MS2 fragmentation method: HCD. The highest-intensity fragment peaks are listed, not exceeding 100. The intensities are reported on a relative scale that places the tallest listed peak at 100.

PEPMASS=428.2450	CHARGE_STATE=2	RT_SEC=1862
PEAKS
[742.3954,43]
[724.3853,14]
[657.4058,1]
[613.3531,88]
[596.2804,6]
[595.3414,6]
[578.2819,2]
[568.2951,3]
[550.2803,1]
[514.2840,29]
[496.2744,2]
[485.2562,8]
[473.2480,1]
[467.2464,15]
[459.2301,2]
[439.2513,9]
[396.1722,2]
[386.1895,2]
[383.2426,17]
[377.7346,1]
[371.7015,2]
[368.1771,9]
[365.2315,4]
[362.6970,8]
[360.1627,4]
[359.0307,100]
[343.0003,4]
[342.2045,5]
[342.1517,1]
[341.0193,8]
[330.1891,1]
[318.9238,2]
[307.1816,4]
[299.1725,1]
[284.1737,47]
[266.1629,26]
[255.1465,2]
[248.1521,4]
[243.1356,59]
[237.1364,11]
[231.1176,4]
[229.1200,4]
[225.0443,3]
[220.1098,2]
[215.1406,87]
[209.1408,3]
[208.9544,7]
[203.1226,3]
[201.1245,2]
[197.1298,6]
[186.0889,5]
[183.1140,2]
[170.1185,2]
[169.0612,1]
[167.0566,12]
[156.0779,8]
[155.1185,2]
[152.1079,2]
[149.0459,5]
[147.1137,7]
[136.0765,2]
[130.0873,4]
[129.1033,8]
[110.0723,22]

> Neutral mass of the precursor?
Take the m/z, subtract 1.00728, multiply what remains by 2, and you get 854.475 Da.

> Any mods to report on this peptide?
No, nothing to report.

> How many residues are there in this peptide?
The peptide has 7 residues.

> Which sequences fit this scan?
LEVMVHK
P(correct): 0.99
Not ruled out: none in contention

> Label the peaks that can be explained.
y_5 (613.3531), a_2 (215.1406), b_2 (243.1356), y_2 (284.1737), y_6 (742.3954), y_4 (514.2840), y_2-H2O (266.1629), immonium H (110.0723), y_3 (383.2426), internal-VMVH (467.2464), y_6-H2O (724.3853), internal-VH (237.1364), internal-MVH (368.1771), y_6-H2O++ (362.6970), y_1-H2O (129.1033), y_1 (147.1137), b_3 (342.2045), internal-EVM (360.1627), internal-VM (231.1176), y_1-NH3 (130.0873), y_5++ (307.1816), y_3-H2O (365.2315), internal-EV (229.1200), internal-VM-CO (203.1226), internal-VH-CO (209.1408), y_4-H2O (496.2744), internal-EV-CO (201.1245), y_6++ (371.7015), internal-EVMV (459.2301), b_4 (473.2480), internal-VMV (330.1891), internal-EVM-H2O (342.1517)

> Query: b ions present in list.
b2, b3 and b4.

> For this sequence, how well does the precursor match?
The error is +8.2 ppm, given a calculated m/z of 428.2415.

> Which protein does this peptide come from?
Leucine-rich repeat and coiled-coil domain-containing protein 1 (LRRCC1, Q9C099), residues 489 to 495.